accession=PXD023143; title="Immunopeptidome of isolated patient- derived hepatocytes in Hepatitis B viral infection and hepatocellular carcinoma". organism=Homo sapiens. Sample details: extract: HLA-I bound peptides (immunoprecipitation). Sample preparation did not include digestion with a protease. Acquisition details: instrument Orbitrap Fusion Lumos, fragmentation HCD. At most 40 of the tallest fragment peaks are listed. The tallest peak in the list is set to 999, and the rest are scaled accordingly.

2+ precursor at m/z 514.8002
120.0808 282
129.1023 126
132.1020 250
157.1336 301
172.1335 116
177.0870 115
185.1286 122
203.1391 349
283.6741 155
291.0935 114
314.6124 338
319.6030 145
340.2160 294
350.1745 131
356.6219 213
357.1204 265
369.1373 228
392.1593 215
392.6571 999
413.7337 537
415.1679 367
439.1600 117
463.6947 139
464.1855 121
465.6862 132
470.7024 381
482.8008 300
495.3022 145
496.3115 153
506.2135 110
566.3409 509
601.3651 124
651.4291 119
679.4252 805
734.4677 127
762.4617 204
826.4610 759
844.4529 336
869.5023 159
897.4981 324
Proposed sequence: RPIQALM(ox)AI (very high)
Molecular formula: C45H81N13O12S; Matched intensity: 48%; Bond coverage: 5 of 8; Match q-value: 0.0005; Organism: Homo sapiens; Residues whose order the peaks leave open: R1-Q4
Fragment annotation: 132.1020 is y1, 185.1286 is y2-H2O, 203.1391 is y2, 283.6741 is b5²⁺, 340.2160 is b6²⁺, 350.1745 is y3, 413.7337 is b7²⁺, 482.8008 is precursor-CH4SO²⁺, 495.3022 is b4, 566.3409 is b5, 651.4291 is a6, 679.4252 is b6, 762.4617 is b7-CH4SO, 826.4610 is b7, 869.5023 is a8, 897.4981 is b8